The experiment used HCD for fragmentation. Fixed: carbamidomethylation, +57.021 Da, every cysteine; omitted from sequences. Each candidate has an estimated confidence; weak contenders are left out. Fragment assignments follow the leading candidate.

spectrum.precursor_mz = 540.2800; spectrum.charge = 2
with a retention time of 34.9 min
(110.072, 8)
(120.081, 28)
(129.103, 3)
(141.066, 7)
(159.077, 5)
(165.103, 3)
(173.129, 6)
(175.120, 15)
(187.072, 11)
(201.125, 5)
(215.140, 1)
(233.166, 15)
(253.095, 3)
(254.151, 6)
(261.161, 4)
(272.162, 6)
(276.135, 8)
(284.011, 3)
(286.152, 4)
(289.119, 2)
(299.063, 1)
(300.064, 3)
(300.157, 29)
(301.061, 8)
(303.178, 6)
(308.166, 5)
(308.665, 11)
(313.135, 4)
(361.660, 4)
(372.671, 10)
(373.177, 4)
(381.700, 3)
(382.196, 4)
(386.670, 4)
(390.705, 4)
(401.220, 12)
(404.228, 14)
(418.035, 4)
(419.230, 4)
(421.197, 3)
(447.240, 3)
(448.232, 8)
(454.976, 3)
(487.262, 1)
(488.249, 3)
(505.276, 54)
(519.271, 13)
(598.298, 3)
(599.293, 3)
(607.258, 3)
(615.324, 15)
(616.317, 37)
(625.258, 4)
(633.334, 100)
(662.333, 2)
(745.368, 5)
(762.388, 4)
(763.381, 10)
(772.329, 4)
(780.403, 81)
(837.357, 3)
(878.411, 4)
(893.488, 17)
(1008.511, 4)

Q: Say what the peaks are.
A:
- 175.120: y1
- 303.178: y2
- 404.228: y3
- 505.276: y4
- 633.334: y5
- 780.403: y6
- 390.705: y6^2
- 893.488: y7
- 1008.511: y8
- 187.072: b2
- 300.157: b3
- 286.152: y2-NH3
- 487.262: y4-H2O
- 488.249: y4-NH3
- 615.324: y5-H2O
- 308.166: y5-H2O^2
- 762.388: y6-H2O
- 763.381: y6-NH3
- 381.700: y6-H2O^2
- 382.196: y6-NH3^2
- 159.077: a2
- 272.162: a3
- 233.166: int LF-CO
- 261.161: int LF
- 276.135: int FQ
- 120.081: immonium F

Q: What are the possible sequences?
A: ADLFQTTQR, 0.99

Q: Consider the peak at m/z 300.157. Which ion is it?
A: It is b3 at m/z 300.157: the first 3 residues (ADL), charge 1+.

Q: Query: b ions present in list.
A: b2 and b3.